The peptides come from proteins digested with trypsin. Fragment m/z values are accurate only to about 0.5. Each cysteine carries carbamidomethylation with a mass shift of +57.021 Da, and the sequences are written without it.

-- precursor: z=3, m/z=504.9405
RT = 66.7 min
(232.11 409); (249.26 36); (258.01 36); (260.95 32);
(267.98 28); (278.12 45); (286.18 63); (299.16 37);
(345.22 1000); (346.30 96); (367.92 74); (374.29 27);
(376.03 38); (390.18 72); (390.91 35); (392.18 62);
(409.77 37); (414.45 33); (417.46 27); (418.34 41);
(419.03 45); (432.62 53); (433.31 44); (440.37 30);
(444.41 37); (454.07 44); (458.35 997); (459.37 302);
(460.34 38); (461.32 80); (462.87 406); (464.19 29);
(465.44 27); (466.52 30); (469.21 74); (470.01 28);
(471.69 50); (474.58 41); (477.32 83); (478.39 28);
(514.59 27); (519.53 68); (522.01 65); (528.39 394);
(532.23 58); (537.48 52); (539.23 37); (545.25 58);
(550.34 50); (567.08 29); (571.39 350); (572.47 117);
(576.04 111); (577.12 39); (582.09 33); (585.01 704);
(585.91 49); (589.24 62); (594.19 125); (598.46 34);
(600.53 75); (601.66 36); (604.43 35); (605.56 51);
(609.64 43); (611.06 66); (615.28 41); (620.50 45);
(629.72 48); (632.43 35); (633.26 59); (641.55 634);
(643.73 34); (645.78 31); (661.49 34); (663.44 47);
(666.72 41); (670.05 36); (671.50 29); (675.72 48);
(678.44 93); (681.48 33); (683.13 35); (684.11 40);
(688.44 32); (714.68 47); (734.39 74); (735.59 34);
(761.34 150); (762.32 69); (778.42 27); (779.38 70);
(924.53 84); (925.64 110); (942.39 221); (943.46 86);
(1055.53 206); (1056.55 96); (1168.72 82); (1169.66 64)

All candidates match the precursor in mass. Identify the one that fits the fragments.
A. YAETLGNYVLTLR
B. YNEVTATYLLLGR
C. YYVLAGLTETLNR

Option B. How many b and y ions does each candidate match? 3 for A, 16 for B and 4 for C.

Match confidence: 0.99
Peak labels: 232.11: y2 | 345.22: y3 | 458.35: y4 | 571.39: y5 | 734.39: y6 | 278.12: b2 | 678.44: b6 | 779.38: b7 | 942.39: b8 | 1055.53: b9 | 528.39: b9^2+ | 1168.72: b10 | 585.01: b10^2+ | 641.55: b11^2+ | 589.24: b5-H2O | 761.34: b7-H2O | 462.87: b8-H2O^2+ | 576.04: b10-H2O^2+ | 459.37: y4 isotope | 572.47: y5 isotope | 943.46: b8 isotope | 1056.55: b9 isotope | 1169.66: b10 isotope